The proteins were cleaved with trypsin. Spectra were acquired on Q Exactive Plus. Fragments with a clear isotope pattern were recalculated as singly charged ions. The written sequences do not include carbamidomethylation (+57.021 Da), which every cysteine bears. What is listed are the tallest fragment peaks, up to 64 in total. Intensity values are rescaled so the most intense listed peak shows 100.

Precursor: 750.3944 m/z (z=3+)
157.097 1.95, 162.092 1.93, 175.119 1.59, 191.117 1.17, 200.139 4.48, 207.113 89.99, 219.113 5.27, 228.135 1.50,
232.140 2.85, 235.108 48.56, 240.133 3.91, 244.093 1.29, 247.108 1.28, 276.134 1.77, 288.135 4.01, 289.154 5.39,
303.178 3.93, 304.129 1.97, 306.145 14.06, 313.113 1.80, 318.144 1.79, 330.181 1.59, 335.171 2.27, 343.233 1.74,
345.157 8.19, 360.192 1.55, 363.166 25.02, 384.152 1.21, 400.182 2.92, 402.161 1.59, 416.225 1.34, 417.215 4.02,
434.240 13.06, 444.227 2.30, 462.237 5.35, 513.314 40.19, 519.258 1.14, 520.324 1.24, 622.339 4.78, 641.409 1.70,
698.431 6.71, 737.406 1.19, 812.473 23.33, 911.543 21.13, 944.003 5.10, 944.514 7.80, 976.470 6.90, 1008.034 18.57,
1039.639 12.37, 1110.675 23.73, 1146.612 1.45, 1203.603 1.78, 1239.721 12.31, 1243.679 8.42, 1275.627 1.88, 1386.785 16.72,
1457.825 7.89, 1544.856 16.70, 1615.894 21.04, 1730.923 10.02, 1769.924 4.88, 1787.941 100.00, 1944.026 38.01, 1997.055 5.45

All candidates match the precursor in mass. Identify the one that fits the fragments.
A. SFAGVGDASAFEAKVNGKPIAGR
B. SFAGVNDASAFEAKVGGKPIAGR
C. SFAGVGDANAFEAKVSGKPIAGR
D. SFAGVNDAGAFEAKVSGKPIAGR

Candidate A: SFAGVGDASAFEAKVNGKPIAGR. Ion types: b and y; matched: 26 for A, 14 for B, 18 for C and 14 for D.

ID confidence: 0.99
Peaks accounted for: 1787.941: y18 | 207.113: a2 | 235.108: b2 | 513.314: y5 | 1944.026: y20 | 363.166: b4 | 1110.675: y11 | 812.473: y8 | 911.543: y9 | 1615.894: y16 | 1008.034: y21++ | 1386.785: y13 | 1544.856: y15 | 306.145: b3 | 434.240: a5 | 1039.639: y10 | 1239.721: y12 | 1730.923: y17 | 345.157: b4-H2O | 1457.825: y14 | 698.431: y7 | 1997.055: y21-H2O | 462.237: b5 | 219.113: internal-FA | 944.003: y19++ | 1769.924: y18-H2O | 200.139: internal-AK | 288.135: b3-H2O | 303.178: y3 | 232.140: y2 | 444.227: b5-H2O | 335.171: a4 | 157.097: internal-GV | 276.134: internal-FAG | 641.409: y6 | 175.119: y1 | 228.135: internal-AGV | 244.093: internal-GDA | 520.324: y10++ | 191.117: internal-FA-CO | 519.258: b6